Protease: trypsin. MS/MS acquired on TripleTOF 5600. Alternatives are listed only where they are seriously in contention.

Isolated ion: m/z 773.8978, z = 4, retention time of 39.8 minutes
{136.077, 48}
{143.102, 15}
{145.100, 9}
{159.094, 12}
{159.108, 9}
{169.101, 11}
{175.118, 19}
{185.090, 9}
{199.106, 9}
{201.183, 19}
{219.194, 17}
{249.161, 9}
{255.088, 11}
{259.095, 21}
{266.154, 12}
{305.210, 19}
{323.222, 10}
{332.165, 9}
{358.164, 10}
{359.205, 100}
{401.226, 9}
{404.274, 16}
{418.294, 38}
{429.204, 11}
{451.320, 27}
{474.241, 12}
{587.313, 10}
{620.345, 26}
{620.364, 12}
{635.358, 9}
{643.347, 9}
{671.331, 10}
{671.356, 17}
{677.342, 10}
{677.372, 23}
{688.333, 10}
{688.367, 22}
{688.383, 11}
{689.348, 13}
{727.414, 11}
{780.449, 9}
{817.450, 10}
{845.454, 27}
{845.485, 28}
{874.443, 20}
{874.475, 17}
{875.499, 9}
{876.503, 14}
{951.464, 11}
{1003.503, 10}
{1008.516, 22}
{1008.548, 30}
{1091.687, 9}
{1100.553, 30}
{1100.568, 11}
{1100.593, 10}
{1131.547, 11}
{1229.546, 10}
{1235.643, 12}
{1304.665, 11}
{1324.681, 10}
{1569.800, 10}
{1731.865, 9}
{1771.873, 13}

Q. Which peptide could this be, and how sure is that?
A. [iTRAQ8plex]-LSN[Deamidated]GPAYLNSPPAYIEPESVTLDPSR
Confidence: near certain, 98%

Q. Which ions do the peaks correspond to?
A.
  175.118 y1
  359.205 y3
  587.313 y5
  688.367 y6
  874.475 y8
  1003.503 y9
  1100.553 y10
  418.294 b1
  620.364 b3
  677.372 b4
  845.454 b6
  1008.516 b7
  1235.643 b9
  671.331 y6-NH3
  1324.681 y12-H2O
  1304.665 b10-H2O
  1569.800 b13-H2O
  185.090 internal SP
  136.077 Y immonium
  305.210 whole tag

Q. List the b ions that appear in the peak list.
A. b1, b3, b4, b6, b7 and b9.

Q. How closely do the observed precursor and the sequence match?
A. -1.2 ppm, based on a calculated m/z of 773.8987.

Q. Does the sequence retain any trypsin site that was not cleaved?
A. There are none.

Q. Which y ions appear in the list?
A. y1, y3, y5, y6, y8, y9 and y10.